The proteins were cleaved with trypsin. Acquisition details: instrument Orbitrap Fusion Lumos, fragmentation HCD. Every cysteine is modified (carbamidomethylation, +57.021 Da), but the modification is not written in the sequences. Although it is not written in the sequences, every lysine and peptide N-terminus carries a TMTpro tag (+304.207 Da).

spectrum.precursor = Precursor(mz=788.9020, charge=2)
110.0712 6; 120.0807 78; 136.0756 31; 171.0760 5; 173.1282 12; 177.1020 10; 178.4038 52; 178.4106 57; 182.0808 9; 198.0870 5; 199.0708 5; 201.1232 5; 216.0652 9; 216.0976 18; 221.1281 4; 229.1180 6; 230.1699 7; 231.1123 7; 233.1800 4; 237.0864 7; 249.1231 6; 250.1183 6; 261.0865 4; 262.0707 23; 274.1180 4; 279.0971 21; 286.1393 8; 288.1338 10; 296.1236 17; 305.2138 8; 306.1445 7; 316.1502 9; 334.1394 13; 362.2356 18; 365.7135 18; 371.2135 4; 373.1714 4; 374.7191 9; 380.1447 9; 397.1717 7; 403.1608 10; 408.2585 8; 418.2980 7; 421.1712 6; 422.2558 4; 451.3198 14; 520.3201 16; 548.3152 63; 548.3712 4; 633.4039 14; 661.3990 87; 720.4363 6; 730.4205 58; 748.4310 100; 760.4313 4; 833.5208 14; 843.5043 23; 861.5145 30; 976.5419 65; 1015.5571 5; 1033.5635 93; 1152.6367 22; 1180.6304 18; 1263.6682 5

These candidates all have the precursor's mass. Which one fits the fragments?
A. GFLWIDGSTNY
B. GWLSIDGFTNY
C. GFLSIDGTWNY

GWLSIDGFTNY, choice B. The matched b and y ions number 5 for A, 11 for B and 3 for C.

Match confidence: 0.99
What each peak is:
120.0807 imm. F
136.0756 imm. Y
173.1282 int. LS-CO
182.0808 y1+
198.0870 int. TN-H2O
201.1232 int. LS
216.0976 int. TN
221.1281 int. FT-CO
229.1180 int. ID
231.1123 int. FT-H2O
249.1231 int. FT
279.0971 y2-NH3+
286.1393 int. IDG
288.1338 int. GFT-H2O
296.1236 y2+
305.2138 intact tag
306.1445 int. GFT
316.1502 int. SID
362.2356 b1+
373.1714 int. SIDG
380.1447 y3-NH3+
397.1717 y3+
421.1712 int. DGFT
520.3201 a2+
548.3152 b2+
633.4039 a3+
661.3990 b3+
720.4363 a4+
730.4205 b4-H2O+
748.4310 b4+
833.5208 a5+
843.5043 b5-H2O+
861.5145 b5+
976.5419 b6+
1015.5571 b7-H2O+
1033.5635 b7+
1152.6367 a8+
1180.6304 b8+
1263.6682 b9-H2O+